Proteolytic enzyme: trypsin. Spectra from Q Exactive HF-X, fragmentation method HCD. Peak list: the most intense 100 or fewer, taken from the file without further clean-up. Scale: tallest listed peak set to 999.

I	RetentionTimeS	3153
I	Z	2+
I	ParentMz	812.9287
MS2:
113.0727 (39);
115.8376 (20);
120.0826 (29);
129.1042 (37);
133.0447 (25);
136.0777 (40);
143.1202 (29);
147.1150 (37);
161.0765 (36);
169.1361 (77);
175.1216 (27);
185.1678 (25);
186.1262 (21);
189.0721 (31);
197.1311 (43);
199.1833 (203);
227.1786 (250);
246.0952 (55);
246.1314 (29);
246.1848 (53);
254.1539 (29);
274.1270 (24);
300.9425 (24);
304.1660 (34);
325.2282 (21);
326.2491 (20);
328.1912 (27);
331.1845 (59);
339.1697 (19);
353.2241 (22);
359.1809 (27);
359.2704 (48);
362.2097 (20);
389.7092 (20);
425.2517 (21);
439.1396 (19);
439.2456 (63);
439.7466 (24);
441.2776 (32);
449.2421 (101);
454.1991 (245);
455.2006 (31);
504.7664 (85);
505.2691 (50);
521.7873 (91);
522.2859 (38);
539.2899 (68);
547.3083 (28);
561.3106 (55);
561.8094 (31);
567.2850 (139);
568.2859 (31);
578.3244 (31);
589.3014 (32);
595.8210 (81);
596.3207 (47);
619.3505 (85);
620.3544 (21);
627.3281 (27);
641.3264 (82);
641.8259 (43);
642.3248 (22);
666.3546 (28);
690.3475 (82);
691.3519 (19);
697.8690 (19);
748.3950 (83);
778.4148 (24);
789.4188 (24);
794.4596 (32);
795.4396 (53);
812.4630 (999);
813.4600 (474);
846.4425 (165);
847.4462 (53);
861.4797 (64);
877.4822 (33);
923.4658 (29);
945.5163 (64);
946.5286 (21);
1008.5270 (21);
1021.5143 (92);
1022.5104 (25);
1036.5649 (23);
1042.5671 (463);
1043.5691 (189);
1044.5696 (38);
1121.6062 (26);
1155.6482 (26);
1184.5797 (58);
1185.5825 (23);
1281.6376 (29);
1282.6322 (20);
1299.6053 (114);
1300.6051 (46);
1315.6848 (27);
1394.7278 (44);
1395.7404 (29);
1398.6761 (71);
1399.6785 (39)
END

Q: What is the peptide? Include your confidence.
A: LLVDYC(cam)IEGISNTK (secure)

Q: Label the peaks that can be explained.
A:
b2	227.1786
a2	199.1833
y11	1299.6053
y4	449.2421
y9	1021.5143
y6	619.3505
y7	748.3950
y12	1398.6761
y8	861.4797
y10	1184.5797
y11 iso1	1300.6051
Y immonium	136.0777
y12 iso1	1399.6785
y1-H2O	129.1042
y1	147.1150
b4	441.2776
int. LVD	328.1912
y9 iso1	1022.5104
C(cam) immonium	133.0447
y10 iso1	1185.5825
y6 iso1	620.3544
y3	362.2097
b3	326.2491
Likely also present: GMGIGKPHVMIC(cam)IPVGVTGVEER, 3+, precursor 812.77. Ions: y1 175.1216, b2 189.0721, b3 246.0952, y2 304.1660, b4 359.1809, y5 589.3014, y6 690.3475, b8 778.4148, y7 789.4188, y8 846.4425, b9 877.4822, y9 945.5163, b10 1008.5270, y10 1042.5671, b11 1121.6062, y11 1155.6482, b12 1281.6376, y12 1315.6848, b13 1394.7278